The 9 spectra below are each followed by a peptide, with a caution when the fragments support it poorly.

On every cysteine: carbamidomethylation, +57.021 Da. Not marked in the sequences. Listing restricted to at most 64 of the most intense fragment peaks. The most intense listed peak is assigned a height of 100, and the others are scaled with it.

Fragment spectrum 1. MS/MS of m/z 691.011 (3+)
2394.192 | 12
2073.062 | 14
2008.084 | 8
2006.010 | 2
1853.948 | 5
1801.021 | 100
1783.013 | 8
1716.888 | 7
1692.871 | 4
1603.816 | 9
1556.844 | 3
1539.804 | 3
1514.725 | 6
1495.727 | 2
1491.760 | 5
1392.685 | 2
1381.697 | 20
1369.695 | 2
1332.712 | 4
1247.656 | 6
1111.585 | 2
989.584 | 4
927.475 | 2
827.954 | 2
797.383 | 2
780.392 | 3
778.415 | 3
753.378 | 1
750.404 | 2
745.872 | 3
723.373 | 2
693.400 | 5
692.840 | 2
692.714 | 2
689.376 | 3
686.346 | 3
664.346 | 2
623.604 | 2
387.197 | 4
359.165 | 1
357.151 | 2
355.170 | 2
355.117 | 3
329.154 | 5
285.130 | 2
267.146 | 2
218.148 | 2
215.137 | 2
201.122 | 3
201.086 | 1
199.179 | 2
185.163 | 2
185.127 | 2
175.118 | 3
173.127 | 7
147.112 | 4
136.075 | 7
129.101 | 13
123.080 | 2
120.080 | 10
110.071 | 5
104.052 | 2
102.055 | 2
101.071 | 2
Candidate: GCHLLVATPGRLVDM(ox)MER (confidence 0.50); else GCHLLVATPGRLVDMM(ox)ER (confidence 0.35)
Fragment ions (best match): 102.055 = imm E; 104.052 = imm M; 110.071 = imm H; 175.118 = y1+; 355.117 = b3+; 745.872 = y13++; 927.475 = y16++; 1603.816 = y14+; 1716.888 = y15+; 1853.948 = y16+

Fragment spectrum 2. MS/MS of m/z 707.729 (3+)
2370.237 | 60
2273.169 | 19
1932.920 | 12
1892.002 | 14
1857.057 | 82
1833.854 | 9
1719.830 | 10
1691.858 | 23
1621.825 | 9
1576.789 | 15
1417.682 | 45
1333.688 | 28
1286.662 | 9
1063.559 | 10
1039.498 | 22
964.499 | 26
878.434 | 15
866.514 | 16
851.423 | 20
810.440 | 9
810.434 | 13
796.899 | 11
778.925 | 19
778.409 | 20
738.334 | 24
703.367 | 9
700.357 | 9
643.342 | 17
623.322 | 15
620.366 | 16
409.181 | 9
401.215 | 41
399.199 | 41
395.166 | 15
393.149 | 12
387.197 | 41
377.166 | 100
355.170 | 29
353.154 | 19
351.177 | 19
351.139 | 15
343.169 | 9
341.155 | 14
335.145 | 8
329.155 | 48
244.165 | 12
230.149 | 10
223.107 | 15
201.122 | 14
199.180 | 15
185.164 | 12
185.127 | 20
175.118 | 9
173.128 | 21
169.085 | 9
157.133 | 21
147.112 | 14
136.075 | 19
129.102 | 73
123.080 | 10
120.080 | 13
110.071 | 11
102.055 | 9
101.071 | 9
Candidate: TKTLVKNCIVLIDSTPYR (confidence 0.90)
Modifications: only the fixed ones
Calculated monoisotopic mass: 2120.1664 Da
Backbone bonds with an ion: 7 of 17
Fragment ions: 136.075 = imm Y; 175.118 = y1+; 230.149 = b2+; 623.322 = y5+; 738.334 = y6+; 851.423 = y7+; 964.499 = y8+; 1063.559 = y9+; 1892.002 = y16+

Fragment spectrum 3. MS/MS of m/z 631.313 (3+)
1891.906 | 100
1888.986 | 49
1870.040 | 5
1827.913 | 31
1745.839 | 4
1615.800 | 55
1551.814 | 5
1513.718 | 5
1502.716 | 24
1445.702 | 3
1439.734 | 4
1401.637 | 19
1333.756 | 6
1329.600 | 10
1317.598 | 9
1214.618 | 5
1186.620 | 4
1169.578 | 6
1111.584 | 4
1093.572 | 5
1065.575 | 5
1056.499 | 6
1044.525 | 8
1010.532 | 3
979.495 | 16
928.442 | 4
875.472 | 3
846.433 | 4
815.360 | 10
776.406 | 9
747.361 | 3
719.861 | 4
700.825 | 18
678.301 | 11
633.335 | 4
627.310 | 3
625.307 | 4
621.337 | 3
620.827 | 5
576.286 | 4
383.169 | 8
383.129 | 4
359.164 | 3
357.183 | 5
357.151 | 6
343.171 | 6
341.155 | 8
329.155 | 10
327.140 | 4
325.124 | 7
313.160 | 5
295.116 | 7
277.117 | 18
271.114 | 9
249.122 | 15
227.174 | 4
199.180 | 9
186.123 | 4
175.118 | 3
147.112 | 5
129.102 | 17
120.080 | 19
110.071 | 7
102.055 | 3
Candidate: FELGKLM(ox)ELHGEGGSSGK (confidence 0.90)
Modifications: oxidation on M7
Calculated monoisotopic mass: 1890.9146 Da
Backbone bonds with an ion: 8 of 17
Fragment ions: 102.055 = imm E; 110.071 = imm H; 120.080 = imm F; 129.102 = y1-H2O+; 147.112 = y1+; 186.123 = y2-H2O+; 249.122 = a2+; 277.117 = b2+; 625.307 = precursor-H2O+++; 678.301 = y8+; 815.360 = y9+; 928.442 = y10+; 1186.620 = a10+; 1214.618 = b10+; 1317.598 = y13+; 1445.702 = y14+; 1502.716 = y15+; 1551.814 = y16-CH4SO+; 1615.800 = y16+; 1891.906 = precursor+

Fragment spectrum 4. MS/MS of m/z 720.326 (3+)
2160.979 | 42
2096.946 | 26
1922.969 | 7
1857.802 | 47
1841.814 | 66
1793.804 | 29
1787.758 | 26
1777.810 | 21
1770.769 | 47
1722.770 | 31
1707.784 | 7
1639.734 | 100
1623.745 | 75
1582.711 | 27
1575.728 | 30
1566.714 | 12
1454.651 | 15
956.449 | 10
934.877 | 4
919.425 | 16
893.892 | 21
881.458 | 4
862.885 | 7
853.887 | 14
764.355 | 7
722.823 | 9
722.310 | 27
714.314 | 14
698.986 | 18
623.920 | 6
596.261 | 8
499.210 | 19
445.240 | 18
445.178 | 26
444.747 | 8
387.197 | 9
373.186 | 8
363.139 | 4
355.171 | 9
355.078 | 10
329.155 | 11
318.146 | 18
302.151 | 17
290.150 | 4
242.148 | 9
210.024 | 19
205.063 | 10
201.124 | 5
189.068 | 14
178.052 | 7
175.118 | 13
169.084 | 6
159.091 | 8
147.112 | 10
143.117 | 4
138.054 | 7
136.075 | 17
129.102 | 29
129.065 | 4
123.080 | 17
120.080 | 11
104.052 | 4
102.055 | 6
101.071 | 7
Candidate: MGLAM(ox)GGAGGASFDRAIEM(ox)ER (confidence 0.90)
Modifications: oxidation on M5 and oxidation on M19
Calculated monoisotopic mass: 2157.9605 Da
Backbone bonds with an ion: 8 of 20
Protein match: Heterogeneous nuclear ribonucleoprotein M (Hnrnpm, Q9D0E1)
Fragment ions: 102.055 = imm E; 104.052 = imm M; 120.080 = imm F; 175.118 = y1+; 189.068 = b2+; 242.148 = internal GLA; 302.151 = b3+; 373.186 = b4+; 387.197 = y3-CH4SO+; 698.986 = precursor-CH4SO+++; 714.314 = precursor-H2O+++; 764.355 = y6+; 893.892 = y17++; 1454.651 = y13+; 1575.728 = y16-CH4SO+; 1582.711 = y15+; 1639.734 = y16+; 1722.770 = y17-CH4SO+; 1793.804 = y18-CH4SO+; 1857.802 = y18+

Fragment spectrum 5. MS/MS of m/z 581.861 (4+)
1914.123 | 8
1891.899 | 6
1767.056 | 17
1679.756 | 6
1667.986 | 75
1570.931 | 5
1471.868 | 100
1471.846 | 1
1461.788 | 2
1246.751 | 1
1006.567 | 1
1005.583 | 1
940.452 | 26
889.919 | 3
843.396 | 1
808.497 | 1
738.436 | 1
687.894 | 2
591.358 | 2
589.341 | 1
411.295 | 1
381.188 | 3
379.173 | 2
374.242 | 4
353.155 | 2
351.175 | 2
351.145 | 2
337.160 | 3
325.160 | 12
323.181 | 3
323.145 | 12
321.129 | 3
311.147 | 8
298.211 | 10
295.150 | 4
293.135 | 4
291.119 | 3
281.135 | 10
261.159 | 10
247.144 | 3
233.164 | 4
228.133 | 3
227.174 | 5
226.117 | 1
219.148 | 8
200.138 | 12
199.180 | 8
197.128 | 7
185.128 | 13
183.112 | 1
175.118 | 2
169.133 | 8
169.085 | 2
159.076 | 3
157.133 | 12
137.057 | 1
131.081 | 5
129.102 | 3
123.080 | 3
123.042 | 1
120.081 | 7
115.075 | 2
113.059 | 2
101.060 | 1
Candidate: AIIIFVPVPQLKSFQKIQVR (confidence 0.99)
Modifications: none
Calculated monoisotopic mass: 2323.4144 Da
Backbone bonds with an ion: 10 of 19
Protein match: Small ribosomal subunit protein eS7 (RPS7, P62081)
Fragment ions: 120.081 = imm F; 157.133 = a2+; 169.133 = internal VP-CO; 175.118 = y1+; 185.128 = b2+; 197.128 = internal VP; 199.180 = internal II-CO; 200.138 = internal QV-CO; 219.148 = internal FV-CO; 226.117 = internal PQ; 227.174 = internal II; 228.133 = internal QV; 233.164 = internal IF-CO; 247.144 = internal FV; 261.159 = internal IF; 298.211 = b3+; 374.242 = internal IIF; 411.295 = b4+; 1005.583 = y8+; 1246.751 = y10+; 1471.868 = y12+; 1570.931 = y13+; 1667.986 = y14+; 1767.056 = y15+; 1914.123 = y16+

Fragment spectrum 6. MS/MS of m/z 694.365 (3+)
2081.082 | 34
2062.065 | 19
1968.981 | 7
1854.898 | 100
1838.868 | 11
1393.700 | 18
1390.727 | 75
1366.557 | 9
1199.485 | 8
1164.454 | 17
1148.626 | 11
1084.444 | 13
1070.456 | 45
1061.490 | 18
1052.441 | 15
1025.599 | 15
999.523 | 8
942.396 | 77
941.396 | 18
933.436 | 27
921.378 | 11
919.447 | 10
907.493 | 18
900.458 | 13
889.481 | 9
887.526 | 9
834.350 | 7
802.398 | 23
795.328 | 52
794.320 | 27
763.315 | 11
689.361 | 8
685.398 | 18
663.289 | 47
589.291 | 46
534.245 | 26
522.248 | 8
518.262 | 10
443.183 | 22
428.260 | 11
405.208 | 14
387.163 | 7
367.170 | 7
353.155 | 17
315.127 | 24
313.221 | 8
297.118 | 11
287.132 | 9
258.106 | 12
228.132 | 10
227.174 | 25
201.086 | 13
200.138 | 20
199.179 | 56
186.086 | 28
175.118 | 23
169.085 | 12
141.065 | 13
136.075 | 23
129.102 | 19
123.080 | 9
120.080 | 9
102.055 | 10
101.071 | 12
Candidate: IIAAKDHASIQMNVAEVDR (confidence 0.99)
Modifications: none
Calculated monoisotopic mass: 2080.0735 Da
Backbone bonds with an ion: 8 of 18
Fragment ions: 101.071 = imm Q; 102.055 = imm E; 175.118 = y1+; 199.179 = a2+; 227.174 = b2+; 522.248 = y9-H2O++; 589.291 = y5+; 802.398 = y7+; 889.481 = b9-H2O+; 907.493 = b9+; 919.447 = y17-NH3++; 933.436 = y8+; 1061.490 = y9+; 1148.626 = b11+; 1393.700 = b13+; 1854.898 = y17+

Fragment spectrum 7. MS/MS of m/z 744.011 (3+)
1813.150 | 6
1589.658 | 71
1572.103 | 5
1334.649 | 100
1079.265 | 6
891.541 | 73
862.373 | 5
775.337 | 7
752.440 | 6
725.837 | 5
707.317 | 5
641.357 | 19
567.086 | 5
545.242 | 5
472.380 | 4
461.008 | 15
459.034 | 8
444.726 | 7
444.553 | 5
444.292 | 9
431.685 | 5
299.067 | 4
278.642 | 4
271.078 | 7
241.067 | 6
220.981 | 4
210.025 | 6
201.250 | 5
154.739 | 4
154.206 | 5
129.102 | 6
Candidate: AAEKQIPGGGSGGGGSGSGGGGGGSGGGR (confidence 0.60); else something else (confidence 0.40)
Fragment ions: 431.685 = y12++; 641.357 = b6+; 775.337 = y11+; 862.373 = y12+; 1589.658 = y23+

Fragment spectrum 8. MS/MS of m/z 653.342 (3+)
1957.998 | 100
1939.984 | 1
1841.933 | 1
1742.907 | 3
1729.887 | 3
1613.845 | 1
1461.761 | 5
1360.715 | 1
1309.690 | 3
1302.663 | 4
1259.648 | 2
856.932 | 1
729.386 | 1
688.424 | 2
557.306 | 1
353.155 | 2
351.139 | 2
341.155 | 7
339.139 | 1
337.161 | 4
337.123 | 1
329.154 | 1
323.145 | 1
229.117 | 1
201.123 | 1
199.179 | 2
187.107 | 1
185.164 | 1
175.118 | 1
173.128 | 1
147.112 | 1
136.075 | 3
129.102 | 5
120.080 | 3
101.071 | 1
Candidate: VEVERDNLAEDIMRLR (confidence 0.60); else something else (confidence 0.40)
Fragment ions: 175.118 = y1+; 201.123 = a2+; 229.117 = b2+; 688.424 = y5+; 856.932 = y14-NH3++; 1729.887 = y14+; 1841.933 = y15-NH3+

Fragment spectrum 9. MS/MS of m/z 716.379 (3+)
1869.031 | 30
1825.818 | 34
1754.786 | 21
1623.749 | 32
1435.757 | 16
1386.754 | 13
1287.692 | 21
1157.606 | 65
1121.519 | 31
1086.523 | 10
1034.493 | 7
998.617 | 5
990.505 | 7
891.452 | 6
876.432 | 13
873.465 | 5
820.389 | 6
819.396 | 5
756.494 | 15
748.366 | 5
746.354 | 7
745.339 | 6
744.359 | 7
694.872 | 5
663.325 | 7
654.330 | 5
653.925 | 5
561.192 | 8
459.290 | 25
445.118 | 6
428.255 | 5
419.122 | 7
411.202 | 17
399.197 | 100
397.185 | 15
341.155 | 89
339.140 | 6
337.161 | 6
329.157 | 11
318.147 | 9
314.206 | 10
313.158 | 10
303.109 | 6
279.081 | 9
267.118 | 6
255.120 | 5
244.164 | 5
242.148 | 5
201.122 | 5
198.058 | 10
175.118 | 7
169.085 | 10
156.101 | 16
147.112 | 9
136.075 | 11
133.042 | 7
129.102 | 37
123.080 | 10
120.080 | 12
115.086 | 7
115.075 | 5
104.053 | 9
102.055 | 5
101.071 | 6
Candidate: MM(ox)SNGILKVPAINVNDSVTK (confidence 0.60); else M(ox)MSNGILKVPAINVNDSVTK (confidence 0.30)
Fragment ions (best match): 104.053 = imm M; 129.102 = y1-H2O+; 147.112 = y1+; 279.081 = b2+; 663.325 = y6+; 745.339 = b7-H2O+; 876.432 = y8+; 990.505 = b9+; 1157.606 = y11+; 1869.031 = y18+

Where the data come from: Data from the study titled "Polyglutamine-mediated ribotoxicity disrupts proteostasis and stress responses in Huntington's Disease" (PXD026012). The study's record names Homo sapiens and Mus musculus. Polysome or detergent-resistant aggregate proteins precipitated with methanol-chloroform, reduced, alkylated and trypsin digested in urea. Peptides were separated by nanoLC on a C18 EASY-Spray column and analysed by data-dependent MS/MS on a Q Exactive Plus or Orbitrap Elite. Protease for the digest: trypsin. The peak lists were processed by MaxQuant, which moves fragments of known charge to their 1+ m/z.